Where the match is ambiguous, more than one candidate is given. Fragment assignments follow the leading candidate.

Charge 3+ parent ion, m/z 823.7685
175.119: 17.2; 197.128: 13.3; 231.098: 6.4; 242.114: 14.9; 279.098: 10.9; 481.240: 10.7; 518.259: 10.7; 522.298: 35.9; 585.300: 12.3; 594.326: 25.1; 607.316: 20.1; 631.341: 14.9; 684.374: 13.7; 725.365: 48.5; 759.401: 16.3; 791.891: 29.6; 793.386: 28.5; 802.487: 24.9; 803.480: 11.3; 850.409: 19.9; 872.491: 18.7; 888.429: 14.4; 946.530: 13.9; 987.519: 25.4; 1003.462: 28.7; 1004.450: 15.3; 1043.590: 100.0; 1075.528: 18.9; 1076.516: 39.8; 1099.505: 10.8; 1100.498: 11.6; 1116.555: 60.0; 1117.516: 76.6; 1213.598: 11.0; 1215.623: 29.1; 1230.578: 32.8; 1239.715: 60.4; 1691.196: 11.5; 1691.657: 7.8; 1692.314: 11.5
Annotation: y7 (802.49), y9 +GS (946.53), y10 +P (1043.59), y10 2+ (522.30), y12 +PV (1239.72), b4 (481.24), b5 +L (594.33), b6 +M (725.37), b7 +Y (888.43), b8 +D (1003.46), b9 +N (1117.52), b10 +I (1230.58), y8-NH3 (872.49), b9-H2O (1099.51), int. PV (197.13), int. PGS (242.11), int. YD (279.10), int. PGSPFV (585.30)
Rank 1: HTIELMYDNIPVPGSPFVVNVK
P(correct): 0.90
PTMs: none; Error: +2.6 ppm; Share of listed intensity explained: 56%; Protein match: Filamin-A (cher, Q9VEN1); Protein positions: 909-930; Organism: Drosophila melanogaster; Measured neutral mass: 2468.284 Da; Order not fixed by the main ion series: H1-E4, P11-V12, G14-S15, P16-K22
Probably co-isolated: LSTEVEDLQLEVDR (2+), giving y1 (175.12), y4 (518.26), y5 (631.34), y6 (759.40), y9 (1116.56), y10 (1215.62)

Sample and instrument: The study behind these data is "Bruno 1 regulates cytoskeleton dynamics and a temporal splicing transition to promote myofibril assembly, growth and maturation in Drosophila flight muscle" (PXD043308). The sample was prepared from Drosophila melanogaster. Experimental condition: material: flight muscle. Proteins were cut into peptides with trypsin. MS instrument: Q Exactive HF | fragmentation: HCD.